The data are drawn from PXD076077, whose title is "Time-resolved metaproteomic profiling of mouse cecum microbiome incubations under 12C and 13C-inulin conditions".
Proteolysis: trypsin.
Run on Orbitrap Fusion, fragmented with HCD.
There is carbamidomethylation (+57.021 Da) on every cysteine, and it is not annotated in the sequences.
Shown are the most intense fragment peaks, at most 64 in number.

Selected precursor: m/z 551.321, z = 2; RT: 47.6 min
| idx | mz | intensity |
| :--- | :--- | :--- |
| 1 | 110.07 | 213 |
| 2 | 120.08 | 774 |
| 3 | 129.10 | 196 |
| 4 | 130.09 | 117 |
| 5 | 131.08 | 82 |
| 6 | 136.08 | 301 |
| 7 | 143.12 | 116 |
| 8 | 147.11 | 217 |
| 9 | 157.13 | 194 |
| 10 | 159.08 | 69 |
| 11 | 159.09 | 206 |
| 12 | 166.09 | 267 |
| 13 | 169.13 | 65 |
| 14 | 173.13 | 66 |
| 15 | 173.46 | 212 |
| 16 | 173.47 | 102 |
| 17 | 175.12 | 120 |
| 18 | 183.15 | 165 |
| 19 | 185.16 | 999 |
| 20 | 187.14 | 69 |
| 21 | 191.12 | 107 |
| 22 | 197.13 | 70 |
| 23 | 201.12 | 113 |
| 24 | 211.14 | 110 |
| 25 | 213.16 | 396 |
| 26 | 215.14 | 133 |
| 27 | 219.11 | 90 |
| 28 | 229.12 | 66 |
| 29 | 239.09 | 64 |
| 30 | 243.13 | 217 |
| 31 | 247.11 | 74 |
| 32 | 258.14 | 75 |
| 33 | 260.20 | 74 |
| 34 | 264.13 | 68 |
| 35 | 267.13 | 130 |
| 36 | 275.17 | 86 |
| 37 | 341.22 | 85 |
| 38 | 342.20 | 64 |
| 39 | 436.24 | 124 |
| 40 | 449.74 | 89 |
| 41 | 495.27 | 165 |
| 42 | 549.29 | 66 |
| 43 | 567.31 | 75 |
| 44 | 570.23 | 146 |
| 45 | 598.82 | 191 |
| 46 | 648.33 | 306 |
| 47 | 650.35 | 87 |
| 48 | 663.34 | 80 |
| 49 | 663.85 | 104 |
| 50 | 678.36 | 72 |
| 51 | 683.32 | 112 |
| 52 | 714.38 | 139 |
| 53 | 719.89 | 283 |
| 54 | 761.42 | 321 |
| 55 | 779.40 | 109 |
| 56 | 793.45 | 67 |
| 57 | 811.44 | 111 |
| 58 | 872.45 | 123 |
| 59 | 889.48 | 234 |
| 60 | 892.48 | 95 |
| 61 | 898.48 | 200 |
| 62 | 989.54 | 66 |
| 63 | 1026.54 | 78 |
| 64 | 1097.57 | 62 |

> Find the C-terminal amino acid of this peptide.
Lysine, symbol K.

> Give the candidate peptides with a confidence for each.
IVQIEQMLK (confidence 99%)

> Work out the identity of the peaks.
147.11 [y1], 260.20 [y2], 648.33 [y5], 761.42 [y6], 889.48 [y7], 213.16 [b2], 341.22 [b3], 129.10 [y1-H2O], 130.09 [y1-NH3], 872.45 [y7-NH3], 436.24 [y7-H2O++], 185.16 [a2]

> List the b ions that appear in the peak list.
b2 and b3.

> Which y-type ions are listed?
y1, y2, y5, y6 and y7.

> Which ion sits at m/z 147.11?
What appears at m/z 147.11 is y1, namely the last residue (K), charge 1+.

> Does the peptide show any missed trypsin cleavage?
There are none.